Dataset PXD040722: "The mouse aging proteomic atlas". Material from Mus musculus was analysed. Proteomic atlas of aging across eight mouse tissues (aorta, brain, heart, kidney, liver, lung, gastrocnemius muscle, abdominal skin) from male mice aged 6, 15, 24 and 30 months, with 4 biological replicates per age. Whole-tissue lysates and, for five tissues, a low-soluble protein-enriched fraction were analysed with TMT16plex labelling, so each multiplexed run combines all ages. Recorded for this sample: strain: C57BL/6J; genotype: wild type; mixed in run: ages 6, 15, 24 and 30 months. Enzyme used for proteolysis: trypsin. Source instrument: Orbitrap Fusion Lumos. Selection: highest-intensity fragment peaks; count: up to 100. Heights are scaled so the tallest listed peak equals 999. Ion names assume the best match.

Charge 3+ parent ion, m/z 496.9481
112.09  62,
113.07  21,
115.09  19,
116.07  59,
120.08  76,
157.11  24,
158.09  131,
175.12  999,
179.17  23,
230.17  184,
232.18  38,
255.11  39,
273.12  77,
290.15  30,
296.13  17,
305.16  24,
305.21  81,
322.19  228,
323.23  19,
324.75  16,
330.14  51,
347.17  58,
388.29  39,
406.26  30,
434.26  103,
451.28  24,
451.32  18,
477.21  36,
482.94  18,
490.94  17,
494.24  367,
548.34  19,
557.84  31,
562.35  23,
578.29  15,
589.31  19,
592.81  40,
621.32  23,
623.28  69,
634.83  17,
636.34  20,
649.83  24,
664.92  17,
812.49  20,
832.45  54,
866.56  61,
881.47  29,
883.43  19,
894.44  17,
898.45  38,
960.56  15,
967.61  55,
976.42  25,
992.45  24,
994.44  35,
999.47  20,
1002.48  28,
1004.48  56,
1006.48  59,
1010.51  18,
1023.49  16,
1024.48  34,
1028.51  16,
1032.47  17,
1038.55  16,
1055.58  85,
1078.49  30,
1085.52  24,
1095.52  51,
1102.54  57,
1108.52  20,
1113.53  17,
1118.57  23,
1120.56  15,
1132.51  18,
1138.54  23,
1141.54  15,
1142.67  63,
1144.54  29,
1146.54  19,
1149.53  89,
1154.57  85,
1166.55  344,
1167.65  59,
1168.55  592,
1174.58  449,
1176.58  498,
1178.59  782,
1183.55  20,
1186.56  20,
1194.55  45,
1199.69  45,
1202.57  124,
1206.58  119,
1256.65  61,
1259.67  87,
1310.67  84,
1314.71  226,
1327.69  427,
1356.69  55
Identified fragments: {"112.09": "immonium R-NH3", "120.08": "immonium F", "157.11": "y1-H2O", "158.09": "y1-NH3", "175.12": "y1", "273.12": "y2-NH3", "290.15": "y2", "305.21": "tag ion", "330.14": "y3-NH3", "347.17": "y3", "406.26": "a1", "434.26": "b1", "477.21": "y4-NH3", "490.94": "precursor-H2O^3", "494.24": "y4", "623.28": "y5", "866.56": "b2", "967.61": "a3", "1038.55": "y6-NH3", "1055.58": "y6", "1142.67": "b4", "1199.69": "b5", "1314.71": "b6"}
Proposed peptides:
1) (+304.21)-EK(+304.21)EFGDR (confidence 0.99)
PTMs: a TMTpro tag on the N-terminus and a TMTpro tag on K2; Formula: C53[13C]14H107N13[15N]4O20; Calculated monoisotopic mass: 1487.8229 Da; Intensity explained: 32%; Backbone bonds with an ion: 6 of 6; Source protein: Peroxiredoxin-like 2A (Prxl2a, Q9CYH2); Precursor neutral mass: 1487.822 Da; Order taken from the database: none